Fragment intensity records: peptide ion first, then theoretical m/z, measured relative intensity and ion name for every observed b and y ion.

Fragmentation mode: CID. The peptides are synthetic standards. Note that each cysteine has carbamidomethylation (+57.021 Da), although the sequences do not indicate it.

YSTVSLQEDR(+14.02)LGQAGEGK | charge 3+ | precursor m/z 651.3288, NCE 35
204.134 2 y2+
251.103 6 b2+
352.150 1 b3+
390.198 2 y4+
451.219 3 b4+
461.235 2 y5+
465.262 3 y9++
522.775 6 y10++
538.251 1 b5+
587.297 6 y11++
589.294 3 y6+
597.293 4 b10++
646.315 2 y7+
707.868 18 y13++
746.376 2 b13++
751.384 54 y14++
759.400 2 y8+
781.894 1 b14++
800.918 35 y15++
851.442 100 y16++
874.926 4 b16++
894.958 21 y17++

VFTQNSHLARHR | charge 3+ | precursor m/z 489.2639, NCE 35
175.119 2 y1+
247.144 6 b2+
348.192 1 b3+
395.233 3 y6++
407.696 11 b7++
438.749 2 y7++
468.279 2 y3+
495.771 6 y8++
559.800 9 y9++
610.324 100 y10++
646.336 4 b11++
683.858 17 y11++

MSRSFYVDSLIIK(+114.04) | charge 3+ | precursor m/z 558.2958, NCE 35
261.156 6 y1+
374.240 6 y2+
436.210 1 b7++
487.324 4 y3+
493.724 2 b8++
532.803 100 y8++
537.240 2 b9++
593.782 4 b10++
600.408 2 y4+
650.324 7 b11++
687.440 2 y5+
706.866 3 b12++
772.345 2 b6+
802.467 2 y6+

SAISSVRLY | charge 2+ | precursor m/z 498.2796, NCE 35
159.076 7 b2+
182.081 12 y1+
272.160 25 b3+
295.165 17 y2+
351.201 3 b7++
359.193 14 b4+
407.743 6 b8++
419.245 69 y7++
446.225 9 b5+
451.266 21 y3+
545.293 5 b6+
550.335 28 y4+
637.367 35 y5+
701.394 24 b7+
724.399 100 y6+
814.478 27 b8+
837.483 22 y7+

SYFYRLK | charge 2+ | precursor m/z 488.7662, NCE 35
251.103 22 b2+
260.197 2 y2+
363.719 43 y5++
398.171 6 b3+
416.298 7 y3+
445.250 15 y6++
561.234 3 b4+
579.361 38 y4+
717.336 5 b5+
726.430 100 y5+
830.420 9 b6+

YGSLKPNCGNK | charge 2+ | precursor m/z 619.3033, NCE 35
221.092 6 b2+
261.156 2 y2+
308.124 20 b3+
409.203 2 y7++
421.208 9 b4+
460.718 1 b8++
478.208 3 y4+
509.261 14 y9++
537.772 13 y10++
546.251 4 b10++
549.303 4 b5+
592.251 8 y5+
689.304 100 y6+
760.399 3 b7+
817.398 25 y7+
920.429 4 b8+
930.483 6 y8+
977.451 4 b9+
1074.536 3 y10+
1091.494 9 b10+

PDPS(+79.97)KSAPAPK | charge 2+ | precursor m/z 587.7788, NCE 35
213.087 2 b2+
244.166 3 y2+
412.255 3 y4+
430.681 20 b8++
433.213 36 y8++
466.200 2 b9++
481.739 15 y9++
483.293 2 y5+
539.252 100 y10++
570.325 6 y6+
698.420 1 y7+
865.418 1 y8+
931.392 2 b9+
962.471 2 y9+

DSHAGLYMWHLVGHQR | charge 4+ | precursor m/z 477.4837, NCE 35
175.119 3 y1+
199.447 3 y5+++
203.066 1 b2+
220.622 5 y3++
249.133 7 y4++
282.828 12 y7+++
298.667 3 y5++
303.178 11 y2+
340.125 8 b3+
344.854 16 y8+++
355.209 14 y6++
372.669 5 b7++
388.535 27 y9+++
400.175 5 b10+++
411.162 8 b4+
423.738 47 y7++
438.189 5 b8++
440.236 8 y3+
442.889 41 y10+++
468.184 47 b5+
470.892 1 b12+++
480.584 1 y11+++
497.258 18 y4+
499.591 15 y12+++
516.778 59 y8++
523.270 11 y13+++
531.229 5 b9++
535.586 4 b14+++
568.956 22 y14+++
578.272 3 b15+++
581.268 27 b6+
582.298 100 y9++
596.326 18 y5+
597.967 4 y15+++
599.759 5 b10++
656.301 7 b11++
663.830 57 y10++
709.410 14 y6+
720.372 5 y11++
734.346 7 b13++
744.331 30 b7+
748.883 3 y12++
846.469 3 y7+
866.904 1 b15++
875.372 9 b8+
1061.451 1 b9+

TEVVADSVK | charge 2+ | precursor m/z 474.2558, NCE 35
231.098 49 b2+
330.166 19 b3+
333.213 2 y3+
359.211 2 y7++
429.234 9 b4+
448.240 4 y4+
500.271 2 b5+
519.277 18 y5+
615.298 1 b6+
618.346 41 y6+
717.414 100 y7+

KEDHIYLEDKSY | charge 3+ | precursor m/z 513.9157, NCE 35
182.081 16 y1+
255.619 5 b4++
258.145 3 b2+
269.113 20 y2+
312.161 26 b5++
373.172 9 b3+
377.685 12 y6++
393.693 75 b6++
397.208 8 y3+
450.235 67 b7++
459.216 33 y7++
510.231 10 b4+
572.269 11 b9++
584.288 5 y9++
623.315 79 b5+
636.317 45 b10++
641.278 78 y5+
679.833 40 b11++
706.322 17 y11++
754.362 100 y6+
786.378 15 b6+
899.462 9 b7+
917.425 64 y7+
1028.505 3 b8+
1030.509 2 y8+
1143.532 5 b9+